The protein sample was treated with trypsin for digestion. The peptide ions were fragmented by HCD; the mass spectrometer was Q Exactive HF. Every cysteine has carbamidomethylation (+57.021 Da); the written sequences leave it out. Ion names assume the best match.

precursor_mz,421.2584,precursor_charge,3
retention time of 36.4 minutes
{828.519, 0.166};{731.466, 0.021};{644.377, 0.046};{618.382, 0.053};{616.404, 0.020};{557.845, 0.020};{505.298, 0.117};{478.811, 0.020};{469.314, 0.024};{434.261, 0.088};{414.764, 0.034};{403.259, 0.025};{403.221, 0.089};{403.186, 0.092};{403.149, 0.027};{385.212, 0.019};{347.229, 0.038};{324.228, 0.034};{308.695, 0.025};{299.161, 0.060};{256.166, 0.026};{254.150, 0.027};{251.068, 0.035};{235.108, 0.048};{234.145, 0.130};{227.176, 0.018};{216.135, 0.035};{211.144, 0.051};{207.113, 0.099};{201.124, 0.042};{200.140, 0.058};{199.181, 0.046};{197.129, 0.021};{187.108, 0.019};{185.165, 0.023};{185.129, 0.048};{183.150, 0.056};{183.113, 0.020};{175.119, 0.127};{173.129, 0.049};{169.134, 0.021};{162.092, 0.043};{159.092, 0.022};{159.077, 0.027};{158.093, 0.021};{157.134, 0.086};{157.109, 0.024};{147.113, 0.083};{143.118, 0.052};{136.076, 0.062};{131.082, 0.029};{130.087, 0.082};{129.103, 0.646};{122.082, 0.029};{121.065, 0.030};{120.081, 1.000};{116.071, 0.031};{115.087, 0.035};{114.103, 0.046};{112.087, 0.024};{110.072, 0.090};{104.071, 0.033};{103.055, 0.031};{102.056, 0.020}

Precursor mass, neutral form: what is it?
1260.753 Da, calculated as (m/z − 1.00728) × 3.

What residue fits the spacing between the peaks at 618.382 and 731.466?
With a residue mass of 113.084, leucine or isoleucine (L/I) matches the gap of 113.084.

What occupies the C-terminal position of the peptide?
K = lysine.

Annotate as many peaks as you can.
y1 +K = 147.11, y2 +S = 234.15, y3 +L = 347.23, y4 +S = 434.26, y5 +A = 505.30, y6 +L = 618.38, y7 +L = 731.47, y8 +P = 828.52, y8^2 = 414.76, y9^2 +K = 478.81, y11^2 +SA = 557.85, b2 +FS = 235.11, b6 = 644.38, y1-H2O = 129.10, y1-NH3 = 130.09, y2-H2O = 216.14, a2 = 207.11, int SA-CO = 131.08, int LA-CO = 157.13, int SA = 159.08, int SL-CO = 173.13, int SL-H2O = 183.11, int PL-CO = 183.15, int LA = 185.13, int LL-CO = 199.18, int AK = 200.14, int SL = 201.12, int PL = 211.14, int LL = 227.18, int PLL = 324.23, imm F = 120.08

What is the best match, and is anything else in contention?
FSAKPLLASLSK, probability 99%

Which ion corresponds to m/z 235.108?
The m/z 235.108 peak is b2, meaning the first 2 residues (FS), charge 1+.

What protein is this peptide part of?
Cupin type-1 domain-containing protein (CFC21_060131, A0A9R1KFE7, Triticum aestivum), residues 299 to 310 (not unique: other genes encoding it, 7).